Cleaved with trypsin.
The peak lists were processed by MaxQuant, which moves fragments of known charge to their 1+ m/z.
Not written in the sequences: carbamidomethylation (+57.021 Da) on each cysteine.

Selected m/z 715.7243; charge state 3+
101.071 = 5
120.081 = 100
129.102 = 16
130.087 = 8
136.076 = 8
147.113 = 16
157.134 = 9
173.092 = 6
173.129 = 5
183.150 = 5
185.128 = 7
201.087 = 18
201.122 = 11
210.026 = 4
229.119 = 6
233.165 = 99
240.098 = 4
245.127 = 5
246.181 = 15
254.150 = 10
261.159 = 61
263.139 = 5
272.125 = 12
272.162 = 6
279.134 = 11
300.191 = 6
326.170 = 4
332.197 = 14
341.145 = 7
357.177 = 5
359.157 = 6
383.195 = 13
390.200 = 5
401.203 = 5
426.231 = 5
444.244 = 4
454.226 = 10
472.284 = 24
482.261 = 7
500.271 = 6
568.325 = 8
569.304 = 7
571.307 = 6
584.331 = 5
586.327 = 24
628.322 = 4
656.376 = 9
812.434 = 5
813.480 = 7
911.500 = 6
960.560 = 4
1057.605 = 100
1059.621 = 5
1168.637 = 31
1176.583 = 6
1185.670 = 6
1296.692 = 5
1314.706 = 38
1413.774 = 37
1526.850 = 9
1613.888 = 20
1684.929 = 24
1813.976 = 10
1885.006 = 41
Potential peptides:
1) FLAEASLVEQPFVKNPEVK | 99%
Modified residues: none | Error: -0.3 ppm | Intensity explained: 81% | Bond coverage: 13 of 18 | Order not shown by the fragments: F1-L2, V13-E17
Assignments:
| m/z | ion |
|---|---|
| 101.071 | immonium Q |
| 120.081 | immonium F |
| 129.102 | y1-H2O |
| 130.087 | y1-NH3 |
| 147.113 | y1 |
| 157.134 | internal-LA-CO |
| 173.092 | internal-AE-CO |
| 173.129 | internal-SL-CO |
| 185.128 | internal-LA |
| 201.087 | internal-AE |
| 201.122 | internal-SL |
| 229.119 | internal-VE |
| 233.165 | a2 |
| 245.127 | internal-PF |
| 246.181 | y2 |
| 254.150 | internal-ASL-H2O |
| 261.159 | b2 |
| 272.125 | internal-AEA |
| 272.162 | internal-ASL |
| 300.191 | internal-SLV |
| 326.170 | internal-PEV |
| 332.197 | b3 |
| 341.145 | internal-NPE |
| 357.177 | internal-VEQ |
| 359.157 | internal-AEAS |
| 401.203 | internal-EASL |
| 584.331 | y10-H2O++ |
| 813.480 | y7 |
| 960.560 | y8 |
| 1057.605 | y9 |
| 1168.637 | y10-NH3 |
| 1185.670 | y10 |
| 1296.692 | y11-H2O |
| 1314.706 | y11 |
| 1413.774 | y12 |
| 1526.850 | y13 |
| 1613.888 | y14 |
| 1684.929 | y15 |
| 1813.976 | y16 |
| 1885.006 | y17 |